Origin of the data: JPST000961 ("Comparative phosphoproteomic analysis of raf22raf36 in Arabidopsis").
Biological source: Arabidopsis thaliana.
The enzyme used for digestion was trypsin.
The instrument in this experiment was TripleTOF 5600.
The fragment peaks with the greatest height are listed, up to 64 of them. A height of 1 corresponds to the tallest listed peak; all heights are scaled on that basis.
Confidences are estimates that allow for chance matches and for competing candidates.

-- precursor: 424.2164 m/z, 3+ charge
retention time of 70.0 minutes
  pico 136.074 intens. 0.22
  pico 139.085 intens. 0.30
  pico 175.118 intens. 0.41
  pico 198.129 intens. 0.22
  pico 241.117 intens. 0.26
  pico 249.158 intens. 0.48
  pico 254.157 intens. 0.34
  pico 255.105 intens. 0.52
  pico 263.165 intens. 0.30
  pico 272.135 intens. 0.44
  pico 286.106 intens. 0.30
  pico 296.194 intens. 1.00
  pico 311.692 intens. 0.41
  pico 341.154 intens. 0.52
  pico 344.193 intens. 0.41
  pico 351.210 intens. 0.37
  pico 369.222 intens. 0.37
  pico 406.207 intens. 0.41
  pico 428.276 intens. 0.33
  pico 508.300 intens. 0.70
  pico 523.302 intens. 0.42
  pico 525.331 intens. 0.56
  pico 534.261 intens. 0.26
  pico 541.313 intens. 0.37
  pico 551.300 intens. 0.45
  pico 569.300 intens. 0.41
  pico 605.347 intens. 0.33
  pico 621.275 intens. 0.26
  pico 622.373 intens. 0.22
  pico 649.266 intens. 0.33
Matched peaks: 175.118 -> y1 +R; 428.276 -> y3 +PR; 525.331 -> y4 +P; 263.165 -> y4 2+; 622.373 -> y5 +P; 311.692 -> y5 2+; 272.135 -> b2 +DR; 649.266 -> b5 +S[Phospho]PL; 508.300 -> y4-NH3; 605.347 -> y5-NH3; 569.300 -> y9-H2O 2+; 255.105 -> b2-NH3; 341.154 -> b3-H3PO4; 551.300 -> b5-H3PO4; 621.275 -> a5; 254.157 -> internal PR; 351.210 -> internal PPR
First choice: DRS[Phospho]PLPPPRR (prob. 85%)
Modifications: phosphorylation on S3; Formula: C51H88N19O17P; Precursor mass error: -5.5 ppm; Intensity explained: 58%; Bonds covered: 5 of 9; Neutral mass: 1269.627 Da; Stretches of unproven order: D1-R2, S3-L5, P8-R9